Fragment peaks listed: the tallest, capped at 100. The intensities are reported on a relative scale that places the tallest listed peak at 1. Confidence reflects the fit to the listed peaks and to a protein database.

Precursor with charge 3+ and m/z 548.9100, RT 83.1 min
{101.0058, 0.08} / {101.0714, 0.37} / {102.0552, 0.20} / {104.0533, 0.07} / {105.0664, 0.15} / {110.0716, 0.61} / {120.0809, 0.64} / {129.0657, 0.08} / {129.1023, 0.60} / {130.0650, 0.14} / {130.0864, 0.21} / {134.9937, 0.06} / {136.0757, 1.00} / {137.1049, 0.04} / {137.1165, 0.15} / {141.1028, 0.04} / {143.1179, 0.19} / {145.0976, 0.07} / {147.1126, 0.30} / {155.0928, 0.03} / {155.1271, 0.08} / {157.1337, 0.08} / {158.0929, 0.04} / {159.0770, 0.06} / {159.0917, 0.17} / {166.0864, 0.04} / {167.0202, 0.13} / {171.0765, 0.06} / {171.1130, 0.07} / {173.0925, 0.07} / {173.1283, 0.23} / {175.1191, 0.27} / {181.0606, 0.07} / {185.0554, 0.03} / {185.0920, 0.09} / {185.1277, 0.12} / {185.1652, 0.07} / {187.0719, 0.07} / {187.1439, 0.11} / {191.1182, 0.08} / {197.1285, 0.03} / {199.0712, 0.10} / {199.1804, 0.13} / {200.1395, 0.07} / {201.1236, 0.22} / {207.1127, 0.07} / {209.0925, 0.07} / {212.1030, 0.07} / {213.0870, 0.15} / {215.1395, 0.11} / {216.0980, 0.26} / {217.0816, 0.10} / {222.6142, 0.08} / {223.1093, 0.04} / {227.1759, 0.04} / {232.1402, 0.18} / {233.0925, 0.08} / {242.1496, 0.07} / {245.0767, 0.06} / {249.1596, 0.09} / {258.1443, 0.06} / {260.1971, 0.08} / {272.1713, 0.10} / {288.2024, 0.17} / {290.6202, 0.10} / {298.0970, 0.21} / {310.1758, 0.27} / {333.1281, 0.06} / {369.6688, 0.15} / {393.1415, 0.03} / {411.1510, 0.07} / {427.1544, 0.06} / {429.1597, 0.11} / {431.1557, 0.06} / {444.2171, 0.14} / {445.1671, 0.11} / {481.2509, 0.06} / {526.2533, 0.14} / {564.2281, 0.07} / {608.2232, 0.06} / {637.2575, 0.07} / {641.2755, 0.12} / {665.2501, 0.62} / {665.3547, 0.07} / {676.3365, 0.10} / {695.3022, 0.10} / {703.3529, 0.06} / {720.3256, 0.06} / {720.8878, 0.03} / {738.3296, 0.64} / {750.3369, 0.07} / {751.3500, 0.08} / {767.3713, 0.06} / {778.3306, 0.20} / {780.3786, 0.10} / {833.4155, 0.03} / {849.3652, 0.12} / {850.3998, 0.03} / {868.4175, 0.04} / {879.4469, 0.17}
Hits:
* HC[Carbamidomethyl]FYGLQPDSEYK with an M+1 precursor, 90%
Formula: C74H102N18O23S | Explained intensity: 56% | Backbone bonds with an ion: 10 of 12 | From protein: Collagen alpha-1(XIV) chain (COL14A1, Q05707) | Observed mass: 1643.708 Da (M+1 peak) | Order taken from the database: H1-C2, S10-E11
Assigned peaks: 136.0757 (immonium Y) | 120.0809 (immonium F) | 738.3296 (y(6)) | 665.2501 (b(5)) | 110.0716 (immonium H) | 129.1023 (y(1)-H2O) | 101.0714 (immonium Q) | 147.1126 (y(1)) | 310.1758 (y(2)) | 298.0970 (b(2)) | 130.0864 (y(1)-NH3) | 102.0552 (immonium E) | 778.3306 (b(6)) | 143.1179 (int GL-CO) | 369.6688 (y(6)^2) | 213.0870 (int PD) | 526.2533 (y(4)) | 641.2755 (y(5)) | 849.3652 (y(7)-NH3) | 429.1597 (int PDSE) | 445.1671 (b(3)) | 217.0816 (int SE) | 199.0712 (int SE-H2O) | 185.0920 (int PD-CO) | 637.2575 (a(5)) | 242.1496 (int LQ) | 750.3369 (a(6)) | 171.1130 (int GL) | 720.3256 (y(6)-H2O) | 608.2232 (b(4)) | 333.1281 (b(5)^2) | 427.1544 (b(3)-H2O)

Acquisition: Sample from Homo sapiens. Sample conditions: material: prostate tissue, formalin-fixed paraffin-embedded; method: Super-SILAC spike-in standard, SAX fractionation, Q Exactive; extract: whole cell protein extract, FASP digest. The proteins underwent trypsin digestion. The data were collected using HCD fragmentation.